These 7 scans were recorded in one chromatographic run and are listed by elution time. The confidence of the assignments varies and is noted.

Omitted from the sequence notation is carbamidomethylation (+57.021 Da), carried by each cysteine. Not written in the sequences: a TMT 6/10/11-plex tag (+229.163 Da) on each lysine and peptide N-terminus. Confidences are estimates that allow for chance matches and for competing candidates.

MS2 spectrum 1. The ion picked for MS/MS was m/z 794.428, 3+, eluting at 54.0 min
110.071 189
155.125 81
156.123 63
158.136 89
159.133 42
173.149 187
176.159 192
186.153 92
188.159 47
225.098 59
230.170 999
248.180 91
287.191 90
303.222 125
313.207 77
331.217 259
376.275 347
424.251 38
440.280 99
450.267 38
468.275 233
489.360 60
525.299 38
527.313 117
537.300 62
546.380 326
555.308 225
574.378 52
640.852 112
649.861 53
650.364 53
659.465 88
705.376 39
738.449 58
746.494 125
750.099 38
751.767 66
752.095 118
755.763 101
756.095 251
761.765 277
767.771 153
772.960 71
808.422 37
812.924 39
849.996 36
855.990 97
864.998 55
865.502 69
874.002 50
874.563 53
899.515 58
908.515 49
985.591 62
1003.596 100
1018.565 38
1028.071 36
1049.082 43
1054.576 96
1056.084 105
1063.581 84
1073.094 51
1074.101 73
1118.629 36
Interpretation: THSPSS(ph)KDEQSIGLK (prob. 65%); alternatively THSPS(ph)SKDEQSIGLK (prob. 25%); alternatively THS(ph)PSSKDEQSIGLK (prob. 10%)
Positional isomers that this scan does not fully resolve.
Precursor neutral mass: 2380.262 Da
What each peak is (best match):
110.071 189 Imm-H
155.125 81 ?
156.123 63 ?
158.136 89 ?
159.133 42 ?
173.149 187 ?
176.159 192 ?
186.153 92 ?
188.159 47 ?
225.098 59 HS internal
230.170 999 cleaved tag
248.180 91 ?
287.191 90 ?
303.222 125 a1
313.207 77 ?
331.217 259 b1
376.275 347 y1
424.251 38 ?
440.280 99 a2
450.267 38 b2-H2O
468.275 233 b2
489.360 60 y2
525.299 38 ?
527.313 117 a3
537.300 62 b3-H2O
546.380 326 y3
555.308 225 b3
574.378 52 ?
640.852 112 b8-H3PO4++
649.861 53 ?
650.364 53 ?
659.465 88 y4
705.376 39 b9-H3PO4++
738.449 58 y9++
746.494 125 y5
750.099 38 ?
751.767 66 ?
752.095 118 ?
755.763 101 ?
756.095 251 ?
761.765 277 p-H3PO4+++
767.771 153 ?
772.960 71 y10-H3PO4++
808.422 37 ?
812.924 39 b11-H3PO4++
849.996 36 ?
855.990 97 ?
864.998 55 y12-H3PO4++
865.502 69 y12-H3PO4++ 13C
874.002 50 ?
874.563 53 ?
899.515 58 ?
908.515 49 y13-H3PO4++
985.591 62 y7-H2O
1003.596 100 y7
1018.565 38 ?
1028.071 36 ?
1049.082 43 ?
1054.576 96 ?
1056.084 105 ?
1063.581 84 ?
1073.094 51 ?
1074.101 73 ?
1118.629 36 y8

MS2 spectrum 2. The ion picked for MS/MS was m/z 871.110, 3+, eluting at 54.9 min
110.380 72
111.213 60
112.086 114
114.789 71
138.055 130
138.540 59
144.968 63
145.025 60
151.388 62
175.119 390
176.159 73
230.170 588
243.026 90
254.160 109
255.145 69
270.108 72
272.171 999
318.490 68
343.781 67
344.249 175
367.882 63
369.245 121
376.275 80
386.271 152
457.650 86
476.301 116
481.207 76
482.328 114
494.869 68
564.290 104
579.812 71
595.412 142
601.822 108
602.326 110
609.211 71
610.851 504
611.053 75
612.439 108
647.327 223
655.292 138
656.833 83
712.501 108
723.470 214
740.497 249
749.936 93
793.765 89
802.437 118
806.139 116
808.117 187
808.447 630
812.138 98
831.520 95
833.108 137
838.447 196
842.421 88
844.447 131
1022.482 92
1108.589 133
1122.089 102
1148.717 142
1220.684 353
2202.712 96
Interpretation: RLLQPGGGPDVGTGAPRPGCS(ph)PR (prob. 90%)
PTMs: phosphorylation on S21
Theoretical neutral mass: 2610.3053 Da
Explained intensity: 52%
Cleavages seen: 7 of 22
Precursor neutral mass: 2610.308 Da
What each peak is:
110.380 72 ?
111.213 60 ?
112.086 114 Imm-R-NH3
114.789 71 ?
138.055 130 ?
138.540 59 ?
144.968 63 ?
145.025 60 ?
151.388 62 ?
175.119 390 y1
176.159 73 ?
230.170 588 cleaved tag
243.026 90 ?
254.160 109 y2-H2O
255.145 69 y2-NH3
270.108 72 GPD internal
272.171 999 y2
318.490 68 ?
343.781 67 ?
344.249 175 ?
367.882 63 ?
369.245 121 ?
376.275 80 ?
386.271 152 b1
457.650 86 ?
476.301 116 b7++
481.207 76 ?
482.328 114 b2-NH3
494.869 68 ?
564.290 104 ?
579.812 71 ?
595.412 142 b3-NH3
601.822 108 ?
602.326 110 ?
609.211 71 ?
610.851 504 b10++
611.053 75 ?
612.439 108 b3
647.327 223 y13-H3PO4++
655.292 138 y6-H3PO4
656.833 83 ?
712.501 108 a4
723.470 214 b4-NH3
740.497 249 b4
749.936 93 ?
793.765 89 ?
802.437 118 ?
806.139 116 ?
808.117 187 ?
808.447 630 ?
812.138 98 ?
831.520 95 ?
833.108 137 ?
838.447 196 p-H3PO4+++
842.421 88 ?
844.447 131 ?
1022.482 92 ?
1108.589 133 ?
1122.089 102 ?
1148.717 142 ?
1220.684 353 b10
2202.712 96 ?

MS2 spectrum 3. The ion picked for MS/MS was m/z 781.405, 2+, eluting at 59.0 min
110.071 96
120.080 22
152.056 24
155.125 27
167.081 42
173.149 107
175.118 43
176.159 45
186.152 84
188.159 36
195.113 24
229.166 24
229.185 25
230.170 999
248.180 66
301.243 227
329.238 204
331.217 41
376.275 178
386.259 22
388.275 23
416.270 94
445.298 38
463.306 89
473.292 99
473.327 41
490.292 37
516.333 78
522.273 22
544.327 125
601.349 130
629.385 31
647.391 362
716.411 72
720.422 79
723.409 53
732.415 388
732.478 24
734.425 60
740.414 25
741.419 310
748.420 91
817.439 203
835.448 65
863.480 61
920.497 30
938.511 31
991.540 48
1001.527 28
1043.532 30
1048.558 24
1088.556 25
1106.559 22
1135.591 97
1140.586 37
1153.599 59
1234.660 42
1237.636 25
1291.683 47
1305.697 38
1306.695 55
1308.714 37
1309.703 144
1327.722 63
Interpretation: VSGAGFS(ph)PSSK (prob. 98%)
PTMs: phosphorylation on S7
Theoretical neutral mass: 1560.7955 Da
Explained intensity: 66%
Cleavages seen: 9 of 10
Precursor neutral mass: 1560.795 Da
What each peak is:
110.071 96 ?
120.080 22 Imm-F
152.056 24 ?
155.125 27 ?
167.081 42 ?
173.149 107 ?
175.118 43 ?
176.159 45 ?
186.152 84 ?
188.159 36 ?
195.113 24 ?
229.166 24 ?
229.185 25 ?
230.170 999 cleaved tag
248.180 66 ?
301.243 227 a1
329.238 204 b1
331.217 41 ?
376.275 178 y1
386.259 22 ?
388.275 23 a2
416.270 94 b2
445.298 38 a3
463.306 89 y2
473.292 99 b3
473.327 41 ?
490.292 37 ?
516.333 78 a4
522.273 22 ?
544.327 125 b4
601.349 130 b5
629.385 31 y4-H2O
647.391 362 y4
716.411 72 y5-H3PO4
720.422 79 a6
723.409 53 ?
732.415 388 p-H3PO4++
732.478 24 ?
734.425 60 ?
740.414 25 ?
741.419 310 ?
748.420 91 b6
817.439 203 b7-H3PO4
835.448 65 ?
863.480 61 y6-H3PO4
920.497 30 y7-H3PO4
938.511 31 ?
991.540 48 y8-H3PO4
1001.527 28 b9-H3PO4
1043.532 30 ?
1048.558 24 y9-H3PO4
1088.556 25 b10-H3PO4
1106.559 22 ?
1135.591 97 y10-H3PO4
1140.586 37 ?
1153.599 59 ?
1234.660 42 ?
1237.636 25 ?
1291.683 47 ?
1305.697 38 ?
1306.695 55 ?
1308.714 37 ?
1309.703 144 ?
1327.722 63 ?

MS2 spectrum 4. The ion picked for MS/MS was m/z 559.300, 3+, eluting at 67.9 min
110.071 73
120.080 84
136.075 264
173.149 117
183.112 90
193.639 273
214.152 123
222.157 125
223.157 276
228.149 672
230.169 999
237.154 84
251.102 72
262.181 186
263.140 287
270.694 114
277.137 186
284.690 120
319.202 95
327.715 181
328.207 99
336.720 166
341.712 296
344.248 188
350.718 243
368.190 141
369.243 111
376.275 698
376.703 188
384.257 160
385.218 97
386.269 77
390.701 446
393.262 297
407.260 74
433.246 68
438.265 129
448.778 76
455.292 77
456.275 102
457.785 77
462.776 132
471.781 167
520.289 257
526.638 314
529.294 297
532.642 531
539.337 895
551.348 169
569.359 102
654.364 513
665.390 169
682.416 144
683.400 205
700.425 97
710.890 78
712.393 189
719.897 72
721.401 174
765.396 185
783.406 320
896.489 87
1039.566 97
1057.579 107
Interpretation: RS(ph)LNLEDYK (prob. 99%)
PTMs: phosphorylation on S2
Theoretical neutral mass: 1674.8748 Da
Explained intensity: 52%
Cleavages seen: 7 of 8
Precursor neutral mass: 1674.878 Da
What each peak is:
110.071 73 ?
120.080 84 ?
136.075 264 Imm-Y
173.149 117 ?
183.112 90 ?
193.639 273 b1++
214.152 123 ?
222.157 125 ?
223.157 276 ?
228.149 672 b2-H3PO4++
230.169 999 cleaved tag
237.154 84 ?
251.102 72 ?
262.181 186 ?
263.140 287 ?
270.694 114 ?
277.137 186 b2++
284.690 120 b3-H3PO4++
319.202 95 ?
327.715 181 ?
328.207 99 ?
336.720 166 ?
341.712 296 b4-H3PO4++
344.248 188 ?
350.718 243 ?
368.190 141 ?
369.243 111 ?
376.275 698 y1
376.703 188 ?
384.257 160 ?
385.218 97 ?
386.269 77 b1
390.701 446 b4++
393.262 297 ?
407.260 74 ?
433.246 68 ?
438.265 129 ?
448.778 76 ?
455.292 77 b2-H3PO4
456.275 102 ?
457.785 77 ?
462.776 132 b6-H3PO4++
471.781 167 ?
520.289 257 b7-H3PO4++
526.638 314 p-H3PO4+++
529.294 297 ?
532.642 531 ?
539.337 895 y2
551.348 169 ?
569.359 102 ?
654.364 513 y3
665.390 169 ?
682.416 144 b4-H3PO4
683.400 205 ?
700.425 97 ?
710.890 78 ?
712.393 189 ?
719.897 72 ?
721.401 174 ?
765.396 185 y4-H2O
783.406 320 y4
896.489 87 y5
1039.566 97 b7-H3PO4
1057.579 107 ?

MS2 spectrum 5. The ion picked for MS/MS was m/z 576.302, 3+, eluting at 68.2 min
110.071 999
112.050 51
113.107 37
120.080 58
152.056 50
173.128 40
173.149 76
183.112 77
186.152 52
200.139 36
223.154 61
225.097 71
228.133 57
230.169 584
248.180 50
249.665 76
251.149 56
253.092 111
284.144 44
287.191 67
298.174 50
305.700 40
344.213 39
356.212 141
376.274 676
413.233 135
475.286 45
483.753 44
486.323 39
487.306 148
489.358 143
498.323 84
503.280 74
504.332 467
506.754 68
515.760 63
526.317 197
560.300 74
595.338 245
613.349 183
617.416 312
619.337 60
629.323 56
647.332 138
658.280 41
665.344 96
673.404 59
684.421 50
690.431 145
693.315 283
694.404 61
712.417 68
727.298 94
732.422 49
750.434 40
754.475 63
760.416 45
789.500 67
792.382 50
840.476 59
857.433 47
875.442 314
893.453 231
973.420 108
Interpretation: GS(ph)FGSIDHLQK (prob. 99%)
PTMs: phosphorylation on S2
Theoretical neutral mass: 1725.8857 Da
Explained intensity: 59%
Cleavages seen: 6 of 10
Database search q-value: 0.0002
Precursor neutral mass: 1725.884 Da
What each peak is:
110.071 999 Imm-H
112.050 51 ?
113.107 37 ?
120.080 58 Imm-F
152.056 50 ?
173.128 40 ?
173.149 76 ?
183.112 77 ?
186.152 52 ?
200.139 36 ?
223.154 61 HL-CO internal
225.097 71 DH-CO internal
228.133 57 ?
230.169 584 cleaved tag
248.180 50 ?
249.665 76 ?
251.149 56 HL internal
253.092 111 DH internal
284.144 44 ?
287.191 67 b1
298.174 50 ?
305.700 40 ?
344.213 39 ?
356.212 141 b2-H3PO4
376.274 676 y1
413.233 135 ?
475.286 45 ?
483.753 44 ?
486.323 39 y2-H2O
487.306 148 y2-NH3
489.358 143 ?
498.323 84 ?
503.280 74 b3-H3PO4
504.332 467 y2
506.754 68 b8-H3PO4++
515.760 63 ?
526.317 197 ?
560.300 74 b4-H3PO4
595.338 245 ?
613.349 183 ?
617.416 312 y3
619.337 60 ?
629.323 56 ?
647.332 138 b5-H3PO4
658.280 41 b4
665.344 96 ?
673.404 59 ?
684.421 50 ?
690.431 145 ?
693.315 283 ?
694.404 61 ?
712.417 68 ?
727.298 94 b5-H2O
732.422 49 ?
750.434 40 ?
754.475 63 y4
760.416 45 b6-H3PO4
789.500 67 ?
792.382 50 ?
840.476 59 ?
857.433 47 ?
875.442 314 b7-H3PO4
893.453 231 ?
973.420 108 b7

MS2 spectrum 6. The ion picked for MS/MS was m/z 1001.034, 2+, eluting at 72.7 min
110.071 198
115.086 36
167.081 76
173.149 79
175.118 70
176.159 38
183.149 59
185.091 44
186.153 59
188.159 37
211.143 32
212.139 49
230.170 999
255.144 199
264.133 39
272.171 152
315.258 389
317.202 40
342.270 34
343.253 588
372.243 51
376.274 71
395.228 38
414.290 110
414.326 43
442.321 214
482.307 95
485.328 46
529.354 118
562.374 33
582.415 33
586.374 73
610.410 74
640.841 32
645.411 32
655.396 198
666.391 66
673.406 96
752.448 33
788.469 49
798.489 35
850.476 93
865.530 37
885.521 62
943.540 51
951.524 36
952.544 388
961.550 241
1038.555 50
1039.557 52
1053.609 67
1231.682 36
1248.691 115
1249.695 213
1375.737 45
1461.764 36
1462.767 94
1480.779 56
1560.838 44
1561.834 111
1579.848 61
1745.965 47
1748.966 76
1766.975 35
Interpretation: IVSGS(ph)PISTPSPSPLPR (prob. 99%)
PTMs: phosphorylation on S5
Theoretical neutral mass: 2000.0546 Da
Explained intensity: 59%
Cleavages seen: 12 of 16
Precursor neutral mass: 2000.053 Da
What each peak is:
110.071 198 ?
115.086 36 ?
167.081 76 PS-H2O internal
173.149 79 ?
175.118 70 y1
176.159 38 ?
183.149 59 PI-CO internal
185.091 44 PS internal
186.153 59 ?
188.159 37 ?
211.143 32 PI internal
212.139 49 ?
230.170 999 cleaved tag
255.144 199 y2-NH3
264.133 39 ?
272.171 152 y2
315.258 389 a1
317.202 40 ?
342.270 34 ?
343.253 588 b1
372.243 51 ?
376.274 71 ?
395.228 38 PSPL internal
414.290 110 ?
414.326 43 a2
442.321 214 b2
482.307 95 y4
485.328 46 ?
529.354 118 b3
562.374 33 ?
582.415 33 ?
586.374 73 b4
610.410 74 ?
640.841 32 ?
645.411 32 ?
655.396 198 b5-H3PO4
666.391 66 y6
673.406 96 ?
752.448 33 b6-H3PO4
788.469 49 ?
798.489 35 ?
850.476 93 y8
865.530 37 b7-H3PO4
885.521 62 ?
943.540 51 ?
951.524 36 y9
952.544 388 ?
961.550 241 ?
1038.555 50 y10
1039.557 52 y10 13C
1053.609 67 b9-H3PO4
1231.682 36 ?
1248.691 115 y12
1249.695 213 ?
1375.737 45 ?
1461.764 36 y15-H3PO4
1462.767 94 ?
1480.779 56 ?
1560.838 44 y16-H3PO4
1561.834 111 ?
1579.848 61 ?
1745.965 47 ?
1748.966 76 ?
1766.975 35 ?

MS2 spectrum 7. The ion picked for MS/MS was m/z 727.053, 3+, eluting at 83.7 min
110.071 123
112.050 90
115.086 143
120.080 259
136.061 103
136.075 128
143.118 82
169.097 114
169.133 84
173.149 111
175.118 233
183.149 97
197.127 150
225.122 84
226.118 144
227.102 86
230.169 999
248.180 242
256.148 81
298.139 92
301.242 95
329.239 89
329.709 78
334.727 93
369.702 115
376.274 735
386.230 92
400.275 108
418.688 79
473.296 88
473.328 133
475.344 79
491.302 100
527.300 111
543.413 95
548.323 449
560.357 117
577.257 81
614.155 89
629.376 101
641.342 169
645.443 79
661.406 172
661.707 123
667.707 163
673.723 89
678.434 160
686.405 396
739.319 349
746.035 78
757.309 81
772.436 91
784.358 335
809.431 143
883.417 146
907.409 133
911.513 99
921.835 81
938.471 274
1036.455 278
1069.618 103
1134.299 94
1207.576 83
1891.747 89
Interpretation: VS(ph)EGGPAEIAGLQIGDK (prob. 99%)
PTMs: phosphorylation on S2
Theoretical neutral mass: 2178.1339 Da
Explained intensity: 45%
Cleavages seen: 8 of 16
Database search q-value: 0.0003
Precursor neutral mass: 2178.137 Da
What each peak is:
110.071 123 ?
112.050 90 ?
115.086 143 ?
120.080 259 ?
136.061 103 ?
136.075 128 ?
143.118 82 ?
169.097 114 ?
169.133 84 ?
173.149 111 ?
175.118 233 ?
183.149 97 ?
197.127 150 ?
225.122 84 ?
226.118 144 GPA internal
227.102 86 ?
230.169 999 cleaved tag
248.180 242 ?
256.148 81 ?
298.139 92 PAE internal
301.242 95 a1
329.239 89 b1
329.709 78 ?
334.727 93 ?
369.702 115 ?
376.274 735 y1
386.230 92 y5-H2O++
400.275 108 ?
418.688 79 ?
473.296 88 y2-H2O
473.328 133 ?
475.344 79 ?
491.302 100 y2
527.300 111 b3-H3PO4
543.413 95 ?
548.323 449 y3
560.357 117 ?
577.257 81 ?
614.155 89 ?
629.376 101 ?
641.342 169 b5-H3PO4
645.443 79 ?
661.406 172 y4
661.707 123 ?
667.707 163 ?
673.723 89 ?
678.434 160 ?
686.405 396 ?
739.319 349 b5
746.035 78 ?
757.309 81 ?
772.436 91 y5-NH3
784.358 335 ?
809.431 143 b7-H3PO4
883.417 146 ?
907.409 133 b7
911.513 99 ?
921.835 81 ?
938.471 274 b8-H3PO4
1036.455 278 b8
1069.618 103 ?
1134.299 94 ?
1207.576 83 ?
1891.747 89 ?

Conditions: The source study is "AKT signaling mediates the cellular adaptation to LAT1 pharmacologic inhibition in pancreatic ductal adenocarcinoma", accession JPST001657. The sample was obtained from Homo sapiens. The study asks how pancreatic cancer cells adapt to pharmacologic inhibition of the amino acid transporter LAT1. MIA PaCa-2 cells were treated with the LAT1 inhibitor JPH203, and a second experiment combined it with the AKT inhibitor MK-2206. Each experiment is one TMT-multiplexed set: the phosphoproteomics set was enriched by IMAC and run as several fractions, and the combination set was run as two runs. Cleaved with trypsin. The data come from Q Exactive.